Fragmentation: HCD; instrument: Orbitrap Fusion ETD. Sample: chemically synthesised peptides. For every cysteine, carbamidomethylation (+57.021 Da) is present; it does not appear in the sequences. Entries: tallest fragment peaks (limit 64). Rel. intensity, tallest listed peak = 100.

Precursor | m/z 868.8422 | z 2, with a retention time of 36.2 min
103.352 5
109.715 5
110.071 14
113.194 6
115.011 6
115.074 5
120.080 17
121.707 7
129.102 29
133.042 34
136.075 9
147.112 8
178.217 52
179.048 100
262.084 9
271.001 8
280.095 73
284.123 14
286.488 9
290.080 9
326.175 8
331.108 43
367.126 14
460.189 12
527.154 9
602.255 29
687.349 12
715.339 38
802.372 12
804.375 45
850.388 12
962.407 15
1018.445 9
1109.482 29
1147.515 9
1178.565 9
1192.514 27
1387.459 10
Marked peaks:
179.05,y1
280.10,y2
715.34,b6
133.04,imm(C(cam))
1109.48,b9
602.26,b5
1192.51,b10-H2O
120.08,imm(F)
962.41,b8
110.07,imm(H)
284.12,b3-H2O
367.13,y3
802.37,b7
687.35,a6
136.08,imm(Y)
527.15,y4
262.08,y2-H2O
Plausible peptides:
  DSVYHLSCFTCSTC 99%
Mass error: +3.3 ppm | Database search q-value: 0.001 | Peptide ends: one end was not made by the enzyme